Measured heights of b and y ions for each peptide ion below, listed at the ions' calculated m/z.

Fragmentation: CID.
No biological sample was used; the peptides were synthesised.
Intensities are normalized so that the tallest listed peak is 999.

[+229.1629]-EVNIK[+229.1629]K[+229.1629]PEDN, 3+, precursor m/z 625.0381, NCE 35
• 359.213 / 571 b1
• 458.281 / 713 b2
• 474.183 / 285 y4
• 521.837 / 856 b5²⁺
• 572.324 / 856 b3
• 594.853 / 856 y6²⁺
• 651.395 / 285 y7²⁺
• 685.408 / 285 b4
• 700.466 / 999 b6²⁺
• 708.417 / 143 y8²⁺
• 757.951 / 571 y9²⁺
• 813.513 / 713 b8²⁺
• 831.441 / 285 y5

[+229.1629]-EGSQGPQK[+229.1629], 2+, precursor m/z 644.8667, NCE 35
• 359.213 / 430 b1
• 376.276 / 749 y1
• 416.234 / 170 b2
• 503.266 / 390 b3
• 504.334 / 160 y2
• 601.387 / 999 y3
• 658.409 / 759 y4
• 688.346 / 480 b5
• 785.399 / 40 b6
• 786.467 / 190 y5
• 873.499 / 120 y6
• 913.458 / 460 b7
• 930.521 / 789 y7

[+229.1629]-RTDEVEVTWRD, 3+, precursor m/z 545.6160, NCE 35
• 193.639 / 20 b1²⁺
• 244.163 / 20 b2²⁺
• 289.140 / 10 y4²⁺
• 290.146 / 20 y2
• 301.677 / 999 b3²⁺
• 366.198 / 290 b4²⁺
• 386.271 / 20 b1
• 403.196 / 10 y6²⁺
• 415.732 / 130 b5²⁺
• 452.730 / 20 y7²⁺
• 476.225 / 80 y3
• 480.253 / 420 b6²⁺
• 487.319 / 80 b2
• 517.251 / 120 y8²⁺
• 529.788 / 230 b7²⁺
• 574.765 / 10 y9²⁺
• 577.273 / 180 y4
• 580.311 / 150 b8²⁺
• 602.346 / 40 b3
• 625.288 / 60 y10²⁺
• 673.351 / 80 b9²⁺
• 676.341 / 240 y5
• 731.389 / 40 b4
• 751.402 / 20 b10²⁺
• 805.384 / 180 y6
• 830.457 / 20 b5
• 904.452 / 130 y7
• 959.500 / 20 b6
• 1033.495 / 360 y8
• 1058.568 / 10 b7
• 1159.616 / 10 b8

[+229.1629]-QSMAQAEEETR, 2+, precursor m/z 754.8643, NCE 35
• 276.167 / 549 y2
• 358.229 / 340 b1
• 405.209 / 170 y3
• 445.261 / 200 b2
• 467.217 / 20 y8²⁺
• 534.252 / 480 y4
• 576.301 / 260 b3
• 647.338 / 330 b4
• 663.294 / 90 y5
• 734.332 / 250 y6
• 775.397 / 480 b5
• 846.434 / 310 b6
• 862.390 / 160 y7
• 933.427 / 390 y8
• 975.477 / 749 b7
• 1064.468 / 220 y9
• 1104.519 / 480 b8
• 1151.500 / 769 y10
• 1233.562 / 999 b9
• 1334.610 / 170 b10

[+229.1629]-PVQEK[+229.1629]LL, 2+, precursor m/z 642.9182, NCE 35
• 426.291 / 120 b2
• 520.829 / 450 b5²⁺
• 554.350 / 130 b3
• 577.371 / 999 b6²⁺
• 602.444 / 190 y3
• 683.393 / 160 b4
• 731.486 / 90 y4
• 859.545 / 160 y5
• 958.613 / 50 y6
• 1040.651 / 20 b5

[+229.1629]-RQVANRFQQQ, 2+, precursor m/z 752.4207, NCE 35
• 275.135 / 24 y2
• 386.271 / 131 b1
• 399.743 / 24 b5²⁺
• 477.793 / 83 b6²⁺
• 514.330 / 36 b2
• 550.262 / 12 y4
• 551.328 / 83 b7²⁺
• 559.789 / 36 y9²⁺
• 613.398 / 48 b3
• 615.357 / 333 b8²⁺
• 679.386 / 999 b9²⁺
• 684.435 / 48 b4
• 706.363 / 71 y5
• 798.478 / 59 b5
• 820.406 / 36 y6
• 891.443 / 71 y7
• 954.579 / 36 b6
• 990.512 / 107 y8
• 1101.648 / 95 b7
• 1118.570 / 262 y9

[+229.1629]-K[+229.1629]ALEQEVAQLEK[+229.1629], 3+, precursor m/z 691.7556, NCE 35
• 294.218 / 10 b1²⁺
• 329.736 / 30 b2²⁺
• 376.276 / 220 y1
• 386.278 / 40 b3²⁺
• 450.800 / 170 b4²⁺
• 505.318 / 470 y2
• 514.829 / 200 b5²⁺
• 579.350 / 709 b6²⁺
• 587.428 / 20 b1
• 618.402 / 400 y3
• 628.884 / 739 b7²⁺
• 658.465 / 10 b2
• 664.403 / 839 b8²⁺
• 728.432 / 999 b9²⁺
• 746.461 / 240 y4
• 771.549 / 40 b3
• 784.974 / 380 b10²⁺
• 817.498 / 460 y5
• 849.496 / 250 b11²⁺
• 900.592 / 50 b4
• 916.567 / 130 y6
• 1028.651 / 30 b5
• 1045.609 / 30 y7
• 1157.693 / 60 b6
• 1173.668 / 30 y8
• 1256.761 / 40 b7
• 1302.710 / 10 y9
• 1327.799 / 30 b8

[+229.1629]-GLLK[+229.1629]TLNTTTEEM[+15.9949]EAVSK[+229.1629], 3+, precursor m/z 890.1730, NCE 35
• 376.276 / 400 y1
• 463.308 / 899 y2
• 486.336 / 100 b5²⁺
• 542.878 / 200 b6²⁺
• 562.376 / 599 y3
• 599.900 / 300 b7²⁺
• 633.413 / 599 y4
• 634.816 / 200 y9²⁺
• 650.424 / 300 b8²⁺
• 700.948 / 300 b9²⁺
• 751.471 / 400 b10²⁺
• 762.456 / 400 y5
• 815.993 / 599 b11²⁺
• 849.427 / 200 y13²⁺
• 870.618 / 200 b4
• 880.514 / 699 b12²⁺
• 909.491 / 200 y6
• 954.032 / 400 b13²⁺
• 1018.553 / 699 b14²⁺
• 1038.534 / 200 y7
• 1054.072 / 999 b15²⁺
• 1078.580 / 100 y15²⁺
• 1103.606 / 899 b16²⁺
• 1147.122 / 300 b17²⁺
• 1167.576 / 100 y8
• 1268.624 / 100 y9

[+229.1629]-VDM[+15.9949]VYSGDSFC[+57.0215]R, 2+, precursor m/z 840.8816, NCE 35
• 444.266 / 444 b2
• 569.250 / 999 y4
• 991.394 / 111 y8
• 1112.513 / 444 b8
• 1237.498 / 222 y10

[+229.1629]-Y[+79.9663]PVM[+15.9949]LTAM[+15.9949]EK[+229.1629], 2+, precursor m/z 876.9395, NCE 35
• 376.276 / 300 y1
• 473.200 / 999 b1
• 505.318 / 140 y2
• 542.783 / 10 y7²⁺
• 570.253 / 40 b2
• 640.843 / 30 y9²⁺
• 652.354 / 110 y3
• 669.321 / 170 b3
• 723.391 / 160 y4
• 816.356 / 120 b4
• 824.439 / 200 y5
• 929.440 / 150 b5
• 937.523 / 130 y6
• 1030.488 / 20 b6
• 1084.558 / 110 y7
• 1101.525 / 50 b7
• 1183.626 / 20 y8
• 1248.561 / 50 b8
• 1280.679 / 609 y9
• 1377.603 / 150 b9

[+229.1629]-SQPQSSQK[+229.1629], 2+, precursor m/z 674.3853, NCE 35
• 317.202 / 160 b1
• 376.276 / 130 y1
• 403.732 / 10 y5²⁺
• 445.261 / 509 b2
• 452.258 / 20 y6²⁺
• 504.334 / 100 y2
• 542.314 / 20 b3
• 591.366 / 100 y3
• 678.398 / 40 y4
• 757.404 / 30 b5
• 806.457 / 50 y5
• 844.436 / 20 b6
• 903.510 / 999 y6
• 972.495 / 100 b7
• 1031.568 / 50 y7

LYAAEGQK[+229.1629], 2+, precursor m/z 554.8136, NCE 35
• 277.155 / 310 b2
• 345.703 / 60 y4²⁺
• 348.192 / 340 b3
• 376.276 / 999 y1
• 381.221 / 90 y5²⁺
• 416.740 / 789 y6²⁺
• 419.229 / 260 b4
• 498.272 / 130 y7²⁺
• 504.334 / 320 y2
• 548.271 / 340 b5
• 561.356 / 969 y3
• 605.293 / 150 b6
• 690.398 / 619 y4
• 733.352 / 340 b7
• 761.435 / 490 y5
• 832.473 / 360 y6